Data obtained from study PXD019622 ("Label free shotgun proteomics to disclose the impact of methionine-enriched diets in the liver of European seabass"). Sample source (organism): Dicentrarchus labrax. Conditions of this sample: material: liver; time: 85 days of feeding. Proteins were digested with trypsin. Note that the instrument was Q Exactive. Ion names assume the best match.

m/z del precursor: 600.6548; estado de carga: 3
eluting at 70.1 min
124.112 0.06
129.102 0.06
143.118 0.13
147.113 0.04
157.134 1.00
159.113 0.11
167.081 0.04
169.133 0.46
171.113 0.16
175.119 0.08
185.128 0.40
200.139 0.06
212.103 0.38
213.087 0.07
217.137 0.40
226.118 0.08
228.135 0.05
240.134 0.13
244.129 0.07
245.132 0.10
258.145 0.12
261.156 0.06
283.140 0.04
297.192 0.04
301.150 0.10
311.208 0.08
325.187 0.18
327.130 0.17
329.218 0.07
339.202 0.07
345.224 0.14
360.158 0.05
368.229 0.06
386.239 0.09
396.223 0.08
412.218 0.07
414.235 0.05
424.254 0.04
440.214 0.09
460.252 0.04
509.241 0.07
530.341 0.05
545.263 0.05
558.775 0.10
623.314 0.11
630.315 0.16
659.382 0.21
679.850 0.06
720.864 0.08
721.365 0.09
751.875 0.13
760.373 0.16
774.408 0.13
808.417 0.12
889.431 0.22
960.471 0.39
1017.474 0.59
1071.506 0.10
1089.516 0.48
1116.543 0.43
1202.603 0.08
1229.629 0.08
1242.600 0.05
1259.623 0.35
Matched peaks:
y1 147.113
y2 261.156
y4 530.341
y5 659.382
y6 774.408
y7 889.431
y8 960.471
y9 1089.516
y9²⁺ 545.263
y10 1202.603
y11 1259.623
y11²⁺ 630.315
y12²⁺ 679.850
y14²⁺ 751.875
y15²⁺ 808.417
b2 185.128
y1-H2O 129.102
y2-NH3 244.129
y9-H2O 1071.506
y11-NH3 1242.600
b5-H2O 424.254
a2 157.134
internal LG-CO 143.118
internal LG 171.113
internal LN-CO 200.139
internal LN 228.135
internal LGS-H2O 240.134
internal LGS 258.145
internal GSVG 301.150
Leading candidate: AILGSVGIEADDERLNK
Confidence: 0.99
Formula: C76H130N22O28
Error: +0.0 ppm
Matched intensity: 51%
Source protein: Large ribosomal subunit protein P2 (RLA2, E6ZEZ5)
Residues: 25-41
Species: Dicentrarchus labrax
Neutral mass: 1798.943 Da
Probable second peptide in the scan: IMDPNIVGAEHYDVAR/3 at m/z 600.63, with y1 175.119, b2 245.132, y3 345.224, b3 360.158, y4 460.252, y5 623.314, y6 760.373, y9 1017.474, y10 1116.543, y11 1229.629